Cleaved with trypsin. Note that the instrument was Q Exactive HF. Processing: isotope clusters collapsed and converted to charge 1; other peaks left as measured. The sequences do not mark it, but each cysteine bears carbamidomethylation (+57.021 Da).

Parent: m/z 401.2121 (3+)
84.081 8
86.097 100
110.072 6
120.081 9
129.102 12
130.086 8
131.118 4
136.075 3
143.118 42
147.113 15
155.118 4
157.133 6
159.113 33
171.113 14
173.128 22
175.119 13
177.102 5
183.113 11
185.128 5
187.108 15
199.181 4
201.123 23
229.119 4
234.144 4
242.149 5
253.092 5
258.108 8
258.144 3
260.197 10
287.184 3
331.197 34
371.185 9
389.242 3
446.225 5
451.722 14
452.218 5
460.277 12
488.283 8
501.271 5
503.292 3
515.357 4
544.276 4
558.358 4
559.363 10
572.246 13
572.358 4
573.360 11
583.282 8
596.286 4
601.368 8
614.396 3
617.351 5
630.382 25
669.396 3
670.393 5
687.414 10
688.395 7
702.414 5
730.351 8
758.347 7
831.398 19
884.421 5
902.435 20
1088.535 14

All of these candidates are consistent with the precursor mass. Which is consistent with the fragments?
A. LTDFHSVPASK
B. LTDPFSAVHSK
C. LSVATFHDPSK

Answer: C
The b and y ion matches total 3 for A, 3 for B and 11 for C.

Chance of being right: 99%
Assignments:
immonium K-NH3 84.081
immonium L/I 86.097
immonium H 110.072
immonium F 120.081
y1-H2O 129.102
y1-NH3 130.086
int VA-CO 143.118
y1 147.113
int SV-CO 159.113
int VA 171.113
a2 173.128
b2-H2O 183.113
int SV 187.108
b2 201.123
y2 234.144
int HD 253.092
int SVA 258.144
y3 331.197
y4 446.225
y8 2+ 451.722
y5 583.282
y6 730.351
y7 831.398
y8-H2O 884.421
y8 902.435
y10 1088.535